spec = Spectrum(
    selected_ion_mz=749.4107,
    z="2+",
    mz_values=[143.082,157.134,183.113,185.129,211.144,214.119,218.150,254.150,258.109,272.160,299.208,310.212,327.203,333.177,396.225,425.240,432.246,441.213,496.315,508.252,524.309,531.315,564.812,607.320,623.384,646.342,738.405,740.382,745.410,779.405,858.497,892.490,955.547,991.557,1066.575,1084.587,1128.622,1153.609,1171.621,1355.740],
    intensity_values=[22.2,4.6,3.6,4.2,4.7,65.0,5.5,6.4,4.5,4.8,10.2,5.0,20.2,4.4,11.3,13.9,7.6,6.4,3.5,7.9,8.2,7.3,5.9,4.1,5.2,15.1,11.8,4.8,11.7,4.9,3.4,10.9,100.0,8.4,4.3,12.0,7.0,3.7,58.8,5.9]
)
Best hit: [Carbamyl]-VAISEPLVDVVDAK - very likely, 90%
Monoisotopic mass: 1496.8086 Da
Intensity explained: 83%
Bond coverage: 12 of 13
Residues whose order the peaks leave open: A13-K14
Peak labels:
| m/z | ion |
|---|---|
| 218.15 | y2+ +AK |
| 333.18 | y3+ +D |
| 432.25 | y4+ +V |
| 531.32 | y5+ +V |
| 646.34 | y6+ +D |
| 745.41 | y7+ +V |
| 858.50 | y8+ +L |
| 955.55 | y9+ +P |
| 1084.59 | y10+ +E |
| 1171.62 | y11+ +S |
| 1355.74 | y13+ +AI |
| 143.08 | b1+ +[Carbamyl]-V |
| 214.12 | b2+ +A |
| 327.20 | b3+ +I |
| 1066.58 | b10+ |
| 1153.61 | y11-H2O+ |
| 396.23 | b4-H2O+ |
| 299.21 | a3+ |
| 157.13 | AI-CO internal |
| 185.13 | AI internal |
| 211.14 | PL internal |
| 254.15 | AIS-H2O internal |
| 272.16 | AIS internal |
| 310.21 | PLV internal |
| 425.24 | PLVD internal |
| 524.31 | PLVDV internal |

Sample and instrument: The study's record names Spodoptera frugiperda and Trichoplusia ni. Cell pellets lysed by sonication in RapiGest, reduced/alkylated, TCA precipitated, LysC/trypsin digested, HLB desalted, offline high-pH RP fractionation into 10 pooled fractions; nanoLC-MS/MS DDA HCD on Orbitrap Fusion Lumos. Proteins were subjected to digestion with trypsin. The peak lists were processed by MaxQuant, which moves fragments of known charge to their 1+ m/z.